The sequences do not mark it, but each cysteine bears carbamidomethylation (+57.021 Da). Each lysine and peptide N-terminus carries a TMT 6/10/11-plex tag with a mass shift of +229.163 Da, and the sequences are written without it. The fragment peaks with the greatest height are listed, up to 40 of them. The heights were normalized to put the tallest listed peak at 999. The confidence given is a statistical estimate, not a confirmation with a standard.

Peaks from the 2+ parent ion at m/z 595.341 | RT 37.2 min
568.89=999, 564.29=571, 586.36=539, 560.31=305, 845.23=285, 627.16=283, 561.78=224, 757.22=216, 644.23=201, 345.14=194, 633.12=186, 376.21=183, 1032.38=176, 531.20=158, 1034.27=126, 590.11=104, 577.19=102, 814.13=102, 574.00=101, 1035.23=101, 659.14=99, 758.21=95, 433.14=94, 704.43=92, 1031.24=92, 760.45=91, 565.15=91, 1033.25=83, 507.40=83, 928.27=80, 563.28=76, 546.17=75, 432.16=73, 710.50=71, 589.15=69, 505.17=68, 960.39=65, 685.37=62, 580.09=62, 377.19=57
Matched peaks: y3 +NSR 376.21, y4 +G 433.14, y5 +L 546.17, y6 +L 659.14, y8 +SV 845.23, b1 +D 345.14, b2 +S 432.16, b3 +V 531.20, b4 +L 644.23, b5 +L 757.22, b6 +G 814.13, b7 +N 928.27, p-H2O++ 586.36, y3 isotope 377.19
Call: DSVLLGNSR
Match probability: 99%
Chemical formula: C47[13C]4H89N14[15N]O17
Matched intensity: 35%
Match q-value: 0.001
From protein: Adenomatous polyposis coli protein (Apc, Q61315)
Protein's organism: Mus musculus
Residues the ladder does not order: S8-R9

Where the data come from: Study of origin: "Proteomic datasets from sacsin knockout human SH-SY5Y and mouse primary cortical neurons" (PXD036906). The sample was obtained from Mus musculus. Proteolysis: trypsin. Fragmented by CID. MS2 resolution: low (0.5 m/z tolerance).